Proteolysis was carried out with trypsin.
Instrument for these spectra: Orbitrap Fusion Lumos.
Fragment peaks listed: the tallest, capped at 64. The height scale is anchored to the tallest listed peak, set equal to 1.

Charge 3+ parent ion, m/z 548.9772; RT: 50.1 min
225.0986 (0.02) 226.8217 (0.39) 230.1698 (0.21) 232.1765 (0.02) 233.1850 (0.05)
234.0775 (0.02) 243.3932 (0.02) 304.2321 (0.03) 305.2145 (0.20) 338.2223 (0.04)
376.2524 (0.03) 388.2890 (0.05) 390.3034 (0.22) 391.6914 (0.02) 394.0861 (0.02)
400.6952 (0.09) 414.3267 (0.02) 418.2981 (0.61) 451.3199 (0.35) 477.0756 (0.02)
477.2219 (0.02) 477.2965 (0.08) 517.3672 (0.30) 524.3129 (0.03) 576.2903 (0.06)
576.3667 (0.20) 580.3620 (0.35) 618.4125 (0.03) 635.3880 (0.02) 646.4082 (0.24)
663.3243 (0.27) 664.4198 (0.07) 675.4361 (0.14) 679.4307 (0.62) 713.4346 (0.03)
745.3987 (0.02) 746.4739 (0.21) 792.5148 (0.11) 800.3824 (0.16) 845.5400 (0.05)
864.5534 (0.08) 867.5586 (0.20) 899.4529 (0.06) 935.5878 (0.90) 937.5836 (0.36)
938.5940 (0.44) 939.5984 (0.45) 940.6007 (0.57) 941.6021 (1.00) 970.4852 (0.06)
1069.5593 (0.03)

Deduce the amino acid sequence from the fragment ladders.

For precursor m/z 548.9772 and charge 3+: neutral mass 1643.910 Da.

Take water plus a proton (19.018) as the start and read the y series from the C-terminus:
y? 477.2219: +458.2041 = an open gap
y? 576.2903: +99.0684 = V
y? 663.3243: +87.0340 = S
y? 800.3824: +137.0581 = H
y? 899.4529: +99.0705 = V
y? 970.4852: +71.0323 = A
y? 1069.5593: +99.0741 = V
From the final y ion to the whole peptide (MH+): 575.36 = an open gap

The b-ion series, read from the N-terminus, with a start of 1.007 (one proton):
b1 376.2524: +375.2451 = A with the terminal +304.21
b2 477.2965: +101.0441 = T
b3 576.3667: +99.0702 = V
b4 675.4361: +99.0694 = V
b5 746.4739: +71.0378 = A
b6 845.5400: +99.0661 = V

So far the sequence reads [TMTpro]-ATVVAVHSV{458.2041}, with masses in place of the unread parts.

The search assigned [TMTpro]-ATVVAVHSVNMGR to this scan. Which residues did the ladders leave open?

- NMGR: calculated 458.206, observed 458.2041
The peptide's calculated mass is 1643.910 Da.

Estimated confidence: confident
Annotated peaks:
- whole tag, 305.2145
- b1, 376.2524
- y7-H2O^2, 391.6914
- y7^2, 400.6952
- y4, 477.2219
- b2, 477.2965
- y5, 576.2903
- b3, 576.3667
- y6, 663.3243
- b4, 675.4361
- b5, 746.4739
- y7, 800.3824
- b6, 845.5400
- y8, 899.4529
- y9, 970.4852
- y10, 1069.5593